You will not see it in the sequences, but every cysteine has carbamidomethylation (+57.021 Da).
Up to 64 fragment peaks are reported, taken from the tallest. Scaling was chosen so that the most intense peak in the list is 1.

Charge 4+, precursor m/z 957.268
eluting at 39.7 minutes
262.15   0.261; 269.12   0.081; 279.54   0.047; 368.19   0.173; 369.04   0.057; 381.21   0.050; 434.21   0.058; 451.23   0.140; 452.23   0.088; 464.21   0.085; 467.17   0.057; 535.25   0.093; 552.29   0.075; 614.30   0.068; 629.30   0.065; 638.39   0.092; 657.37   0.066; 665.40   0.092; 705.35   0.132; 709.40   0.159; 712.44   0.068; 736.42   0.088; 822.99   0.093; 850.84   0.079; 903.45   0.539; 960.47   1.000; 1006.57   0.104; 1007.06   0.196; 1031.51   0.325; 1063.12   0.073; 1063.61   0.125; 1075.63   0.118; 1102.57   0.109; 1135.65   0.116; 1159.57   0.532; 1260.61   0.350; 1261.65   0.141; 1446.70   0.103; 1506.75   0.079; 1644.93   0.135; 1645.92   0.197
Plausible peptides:
- GPNSITPNILKPDLIAPGVNILAAWTGAAGPTGLASDSR 90%
Theoretical neutral mass: 3825.0425 Da
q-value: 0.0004
Measured neutral mass: 3825.043 Da
Residues whose order the peaks leave open: G1-N3, S4-K11, P12-A16, P17-N20, I21-A24, G27-A28, P31-T32, G33-L34, S36-D37, S38-R39
Peaks accounted for:
262.15   0.261 = y2; 269.12   0.081 = b3; 279.54   0.047 = ?; 368.19   0.173 = int(PGVN); 369.04   0.057 = ?; 381.21   0.050 = ?; 434.21   0.058 = ?; 451.23   0.140 = b5-H2O; 452.23   0.088 = y9²⁺; 464.21   0.085 = y4; 467.17   0.057 = ?; 535.25   0.093 = y5; 552.29   0.075 = ?; 614.30   0.068 = ?; 629.30   0.065 = ?; 638.39   0.092 = ?; 657.37   0.066 = ?; 665.40   0.092 = ?; 705.35   0.132 = y7; 709.40   0.159 = ?; 712.44   0.068 = ?; 736.42   0.088 = ?; 822.99   0.093 = ?; 850.84   0.079 = ?; 903.45   0.539 = y9; 960.47   1.000 = y10; 1006.57   0.104 = b20²⁺; 1007.06   0.196 = ?; 1031.51   0.325 = y11; 1063.12   0.073 = ?; 1063.61   0.125 = ?; 1075.63   0.118 = ?; 1102.57   0.109 = ?; 1135.65   0.116 = b11; 1159.57   0.532 = y13; 1260.61   0.350 = y14; 1261.65   0.141 = ?; 1446.70   0.103 = y15; 1506.75   0.079 = ?; 1644.93   0.135 = b16; 1645.92   0.197 = b16 13C

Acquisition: The proteins were cleaved with trypsin. Fragmentation by HCD; spectra measured on Q Exactive.